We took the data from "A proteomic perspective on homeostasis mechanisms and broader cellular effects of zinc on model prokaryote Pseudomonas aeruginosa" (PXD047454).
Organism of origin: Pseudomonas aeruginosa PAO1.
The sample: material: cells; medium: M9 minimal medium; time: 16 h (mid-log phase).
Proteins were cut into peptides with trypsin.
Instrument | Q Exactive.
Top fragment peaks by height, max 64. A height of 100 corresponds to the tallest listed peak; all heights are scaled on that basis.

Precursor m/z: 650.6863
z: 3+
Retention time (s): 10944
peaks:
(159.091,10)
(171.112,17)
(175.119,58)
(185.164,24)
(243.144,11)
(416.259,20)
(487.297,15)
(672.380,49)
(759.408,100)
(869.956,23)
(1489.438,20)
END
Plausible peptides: {"FDIFVTVVGGGVSGQAGAIR": "good, 90%"}
PTMs: none; Monoisotopic mass: 1949.0371 Da; Error: +0.0 ppm; Cleavages seen: 5 of 19; From protein: Small ribosomal subunit protein uS9 (rpsI, Q9HVY3); Observed mass: 1949.037 Da; Stretches of unproven order: F1-V12, G14-Q15, G17-I19
Fragment matches:
175.119	y1
416.259	y4
487.297	y5
672.380	y7
759.408	y8